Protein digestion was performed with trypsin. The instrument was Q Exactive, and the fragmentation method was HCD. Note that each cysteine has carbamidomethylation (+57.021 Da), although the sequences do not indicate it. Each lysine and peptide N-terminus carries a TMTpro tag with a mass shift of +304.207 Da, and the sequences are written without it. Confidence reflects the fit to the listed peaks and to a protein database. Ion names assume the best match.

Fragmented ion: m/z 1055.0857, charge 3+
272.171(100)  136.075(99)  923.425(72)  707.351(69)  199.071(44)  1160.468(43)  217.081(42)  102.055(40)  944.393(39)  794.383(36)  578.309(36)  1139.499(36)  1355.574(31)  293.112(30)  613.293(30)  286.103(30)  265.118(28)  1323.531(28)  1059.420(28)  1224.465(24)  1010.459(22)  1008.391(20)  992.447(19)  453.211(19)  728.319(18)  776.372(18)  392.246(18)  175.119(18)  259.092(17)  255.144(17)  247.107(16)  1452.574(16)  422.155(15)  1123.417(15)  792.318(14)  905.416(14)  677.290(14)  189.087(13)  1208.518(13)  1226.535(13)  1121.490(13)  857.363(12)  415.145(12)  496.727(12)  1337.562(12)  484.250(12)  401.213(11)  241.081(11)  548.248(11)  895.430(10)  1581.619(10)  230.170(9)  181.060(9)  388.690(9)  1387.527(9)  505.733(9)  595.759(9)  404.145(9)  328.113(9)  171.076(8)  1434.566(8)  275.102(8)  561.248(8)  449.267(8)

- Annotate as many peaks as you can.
  102.055 -> immonium E; 136.075 -> immonium Y; 175.119 -> y1; 189.087 -> internal-ES-CO; 199.071 -> internal-ES-H2O; 217.081 -> internal-ES; 241.081 -> internal-EE-H2O; 247.107 -> internal-YT-H2O; 255.144 -> y2-NH3; 259.092 -> internal-EE; 265.118 -> internal-YT; 272.171 -> y2; 275.102 -> internal-EY-H2O; 293.112 -> internal-EY; 392.246 -> b1; 401.213 -> y3; 404.145 -> internal-EYE-H2O; 422.155 -> internal-EYE; 449.267 -> b2; 484.250 -> y4-CH4SO; 548.248 -> y4; 578.309 -> b3; 613.293 -> y5-CH4SO; 677.290 -> y5; 707.351 -> b4; 728.319 -> y6-CH4SO; 776.372 -> b5-H2O; 792.318 -> y6; 794.383 -> b5; 857.363 -> y7-CH4SO; 895.430 -> a6; 905.416 -> b6-H2O; 923.425 -> b6; 944.393 -> y8-CH4SO; 992.447 -> b7-H2O; 1008.391 -> y8; 1010.459 -> b7; 1059.420 -> y9-CH4SO; 1121.490 -> b8-H2O; 1123.417 -> y9; 1139.499 -> b8; 1160.468 -> y10-CH4SO; 1208.518 -> b9-H2O; 1224.465 -> y10; 1226.535 -> b9; 1323.531 -> y11-CH4SO; 1337.562 -> b10-H2O; 1355.574 -> b10; 1387.527 -> y11; 1452.574 -> y12-CH4SO; 1581.619 -> y13-CH4SO

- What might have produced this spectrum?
  #1 SGEESESESEYEEYTDSEDEM(+15.99)EPR [99%]

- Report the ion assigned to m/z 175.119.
  m/z 175.119 represents y1, namely the last residue (R), charge 1+.